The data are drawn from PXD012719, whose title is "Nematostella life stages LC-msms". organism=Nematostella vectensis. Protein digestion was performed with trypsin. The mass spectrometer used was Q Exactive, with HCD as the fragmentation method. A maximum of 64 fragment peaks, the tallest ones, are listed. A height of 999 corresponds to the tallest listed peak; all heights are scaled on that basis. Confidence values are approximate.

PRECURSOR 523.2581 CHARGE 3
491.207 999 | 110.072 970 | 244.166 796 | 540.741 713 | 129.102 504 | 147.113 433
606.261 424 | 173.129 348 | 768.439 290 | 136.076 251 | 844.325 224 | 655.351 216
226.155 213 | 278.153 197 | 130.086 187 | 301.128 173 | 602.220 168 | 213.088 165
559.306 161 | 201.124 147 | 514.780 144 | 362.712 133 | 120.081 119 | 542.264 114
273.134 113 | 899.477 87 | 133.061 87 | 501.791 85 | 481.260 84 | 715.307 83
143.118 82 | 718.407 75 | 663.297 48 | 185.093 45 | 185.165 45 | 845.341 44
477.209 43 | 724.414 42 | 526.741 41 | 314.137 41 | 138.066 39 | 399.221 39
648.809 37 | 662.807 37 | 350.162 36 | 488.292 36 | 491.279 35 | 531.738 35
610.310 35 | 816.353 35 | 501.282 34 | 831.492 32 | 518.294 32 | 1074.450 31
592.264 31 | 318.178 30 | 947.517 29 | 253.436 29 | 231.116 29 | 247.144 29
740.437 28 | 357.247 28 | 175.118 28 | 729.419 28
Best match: HYEGDLEHVMIPK
Conf.: 99%
Close rivals: none in contention
Mods: none; Chemical formula: C70H106N18O21S; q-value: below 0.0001; Protein match: Hypoxanthine phosphoribosyltransferase (NEMVEDRAFT_v1g131270, A7STM7); Position in protein: 18-30; Observed mass: 1566.752 Da; Order not fixed by the main ion series: H1-Y2, E3-D5
Assignments:
b8++	491.207
imm(H)	110.072
y2	244.166
b9++	540.741
y1-H2O	129.102
y1	147.113
b10++	606.261
imm(Y)	136.076
y2-H2O	226.155
y1-NH3	130.086
b2	301.128
b5	602.220
y6++	362.712
a2	273.134
int(HVMI)	481.260
b6	715.307
y6	724.414
b11++	662.807
y4	488.292
b9-H2O++	531.738
int(VM)	231.116
y3	357.247